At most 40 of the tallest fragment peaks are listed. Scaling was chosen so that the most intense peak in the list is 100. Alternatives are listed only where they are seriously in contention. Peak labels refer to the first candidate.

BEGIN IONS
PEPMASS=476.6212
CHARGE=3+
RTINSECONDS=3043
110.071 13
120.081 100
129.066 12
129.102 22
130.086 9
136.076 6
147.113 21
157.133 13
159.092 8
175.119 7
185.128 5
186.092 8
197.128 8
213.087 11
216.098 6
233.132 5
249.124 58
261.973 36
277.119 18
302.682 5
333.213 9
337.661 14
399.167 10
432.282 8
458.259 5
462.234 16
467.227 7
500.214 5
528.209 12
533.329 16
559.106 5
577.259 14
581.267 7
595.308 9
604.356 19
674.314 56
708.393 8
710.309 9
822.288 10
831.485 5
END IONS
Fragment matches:
Imm-F 120.081
y1-H2O 129.102
y1-NH3 130.086
y1 147.113
a2 157.133
b2 185.128
y5++ 302.682
y5 604.356
y7 831.485
Best hit: ALANKVNIPGFRK
Estimated probability: 90%
Runners-up: none in contention
Modifications: none | Elemental formula: C65H110N20O16 | Calculated monoisotopic mass: 1426.8409 Da | Precursor error: +0.6 ppm | Matched intensity: 33% | Bonds covered: 4 of 12 | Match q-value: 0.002 | Measured neutral mass: 1426.842 Da

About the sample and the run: Enzyme: trypsin. MS instrument: Orbitrap Exploris 480 | fragmentation: HCD.